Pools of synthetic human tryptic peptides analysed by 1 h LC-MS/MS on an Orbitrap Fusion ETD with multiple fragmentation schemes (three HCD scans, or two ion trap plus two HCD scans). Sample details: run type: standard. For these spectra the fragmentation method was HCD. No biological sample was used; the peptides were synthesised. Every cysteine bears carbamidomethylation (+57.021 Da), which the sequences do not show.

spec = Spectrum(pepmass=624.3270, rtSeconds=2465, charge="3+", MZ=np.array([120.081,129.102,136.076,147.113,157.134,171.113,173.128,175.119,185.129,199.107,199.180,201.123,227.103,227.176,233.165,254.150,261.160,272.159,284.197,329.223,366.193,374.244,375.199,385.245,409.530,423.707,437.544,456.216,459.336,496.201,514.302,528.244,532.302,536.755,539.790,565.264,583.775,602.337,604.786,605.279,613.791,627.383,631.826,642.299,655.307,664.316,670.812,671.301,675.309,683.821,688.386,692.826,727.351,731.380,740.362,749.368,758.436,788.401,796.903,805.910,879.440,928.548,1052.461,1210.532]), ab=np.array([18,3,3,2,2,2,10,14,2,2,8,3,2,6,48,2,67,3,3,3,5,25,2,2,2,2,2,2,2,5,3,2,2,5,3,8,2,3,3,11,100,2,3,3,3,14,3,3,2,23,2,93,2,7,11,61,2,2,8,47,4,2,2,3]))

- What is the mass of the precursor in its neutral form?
  First m/z − 1.00728, then × 3: 1869.959 Da.

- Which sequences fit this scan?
  LFLLGTPGPEDEARAER [99%]

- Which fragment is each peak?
  120.08 F immonium; 171.11 int LG; 175.12 y1; 199.11 int TP; 199.18 int LL-CO; 227.10 int PE; 227.18 int LL; 233.17 a2; 254.15 int LGT-H2O; 261.16 b2; 272.16 int LGT; 284.20 int LLG; 366.19 y6++; 374.24 b3; 375.20 y3; 385.25 int LLGT; 423.71 y7++; 496.20 int PGPED; 528.24 y9-NH3++; 536.76 y9++; 565.26 y10++; 602.34 y5; 604.79 y11-H2O++; 605.28 y11-NH3++; 613.79 y11++; 627.38 b6-H2O; 655.31 y12-H2O++; 664.32 y12++; 683.82 y13-H2O++; 692.83 y13++; 731.38 y6; 740.36 y14-H2O++; 749.37 y14++; 796.90 y15-H2O++; 805.91 y15++; 879.44 y16++

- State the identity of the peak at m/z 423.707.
  At m/z 423.707 the ion is y7++, which denotes the last 7 residues (DEARAER), charge 2+.

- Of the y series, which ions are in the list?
  y1, y3, y5, y6, y7, y9, y10, y11, y12, y13, y14, y15 and y16.

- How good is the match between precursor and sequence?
  Taking 624.3268 as the calculated m/z, the error equals +0.4 ppm.